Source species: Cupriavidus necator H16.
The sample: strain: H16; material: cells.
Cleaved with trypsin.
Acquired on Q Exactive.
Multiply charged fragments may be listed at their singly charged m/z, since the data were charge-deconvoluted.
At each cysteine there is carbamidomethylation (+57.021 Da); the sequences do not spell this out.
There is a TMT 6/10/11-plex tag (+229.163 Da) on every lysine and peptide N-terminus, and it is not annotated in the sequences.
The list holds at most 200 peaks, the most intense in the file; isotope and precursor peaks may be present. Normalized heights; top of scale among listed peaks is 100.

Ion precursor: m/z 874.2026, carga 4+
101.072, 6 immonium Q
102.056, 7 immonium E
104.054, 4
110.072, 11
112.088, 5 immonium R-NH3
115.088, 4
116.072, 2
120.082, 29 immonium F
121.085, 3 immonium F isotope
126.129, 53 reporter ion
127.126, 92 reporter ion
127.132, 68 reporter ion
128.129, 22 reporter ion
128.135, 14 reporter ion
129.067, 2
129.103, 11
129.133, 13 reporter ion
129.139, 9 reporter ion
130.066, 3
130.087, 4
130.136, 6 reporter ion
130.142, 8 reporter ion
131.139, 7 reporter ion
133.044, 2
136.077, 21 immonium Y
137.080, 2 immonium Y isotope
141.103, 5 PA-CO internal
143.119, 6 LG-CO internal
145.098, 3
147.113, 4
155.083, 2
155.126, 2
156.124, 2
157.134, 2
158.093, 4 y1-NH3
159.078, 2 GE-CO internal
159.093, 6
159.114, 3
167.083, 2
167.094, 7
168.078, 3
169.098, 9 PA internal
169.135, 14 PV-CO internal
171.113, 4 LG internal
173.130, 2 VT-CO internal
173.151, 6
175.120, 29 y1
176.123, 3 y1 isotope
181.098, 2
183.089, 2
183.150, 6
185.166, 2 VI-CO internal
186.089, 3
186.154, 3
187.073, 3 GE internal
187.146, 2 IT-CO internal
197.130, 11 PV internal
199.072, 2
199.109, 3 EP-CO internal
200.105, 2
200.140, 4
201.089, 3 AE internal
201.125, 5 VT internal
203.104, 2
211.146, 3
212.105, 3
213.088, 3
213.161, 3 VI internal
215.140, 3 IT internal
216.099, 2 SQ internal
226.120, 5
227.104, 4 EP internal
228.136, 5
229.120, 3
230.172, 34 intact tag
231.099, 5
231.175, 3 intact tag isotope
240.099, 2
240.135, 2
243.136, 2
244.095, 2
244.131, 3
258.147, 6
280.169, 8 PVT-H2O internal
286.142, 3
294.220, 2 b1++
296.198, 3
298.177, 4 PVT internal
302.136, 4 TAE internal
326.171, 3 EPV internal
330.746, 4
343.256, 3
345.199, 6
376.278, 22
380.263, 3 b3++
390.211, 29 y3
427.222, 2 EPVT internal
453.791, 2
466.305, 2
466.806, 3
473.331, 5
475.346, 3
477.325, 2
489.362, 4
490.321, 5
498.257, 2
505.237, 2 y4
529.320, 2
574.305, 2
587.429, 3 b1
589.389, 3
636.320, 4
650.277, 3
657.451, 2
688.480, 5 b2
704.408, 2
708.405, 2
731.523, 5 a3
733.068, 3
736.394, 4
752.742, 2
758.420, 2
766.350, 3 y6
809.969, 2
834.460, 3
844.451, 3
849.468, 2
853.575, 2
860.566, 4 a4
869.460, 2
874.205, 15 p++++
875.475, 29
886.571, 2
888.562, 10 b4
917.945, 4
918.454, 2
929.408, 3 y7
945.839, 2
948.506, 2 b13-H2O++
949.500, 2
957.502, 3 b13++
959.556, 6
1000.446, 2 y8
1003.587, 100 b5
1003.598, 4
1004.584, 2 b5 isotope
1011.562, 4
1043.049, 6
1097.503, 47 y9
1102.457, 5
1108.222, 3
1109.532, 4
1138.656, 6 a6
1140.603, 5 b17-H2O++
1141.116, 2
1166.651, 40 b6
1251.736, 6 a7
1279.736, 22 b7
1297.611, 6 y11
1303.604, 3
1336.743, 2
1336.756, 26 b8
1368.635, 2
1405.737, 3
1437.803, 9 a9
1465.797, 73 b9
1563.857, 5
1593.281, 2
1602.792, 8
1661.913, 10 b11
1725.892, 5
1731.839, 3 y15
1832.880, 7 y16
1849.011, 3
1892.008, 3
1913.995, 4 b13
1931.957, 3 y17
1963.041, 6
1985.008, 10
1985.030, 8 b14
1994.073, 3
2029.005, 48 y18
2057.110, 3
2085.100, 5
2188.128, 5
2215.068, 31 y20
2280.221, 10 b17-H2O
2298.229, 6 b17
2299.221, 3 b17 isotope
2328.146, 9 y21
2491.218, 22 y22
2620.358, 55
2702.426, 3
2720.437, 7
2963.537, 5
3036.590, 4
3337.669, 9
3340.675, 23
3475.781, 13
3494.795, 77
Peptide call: KTAEDYLGEPVTEAVITVPAYFNDSQR plus a sodium ion in place of a proton (+21.982 Da), site not determined (prob. 0.90)
Species: Cupriavidus necator
Observed mass: 3492.781 Da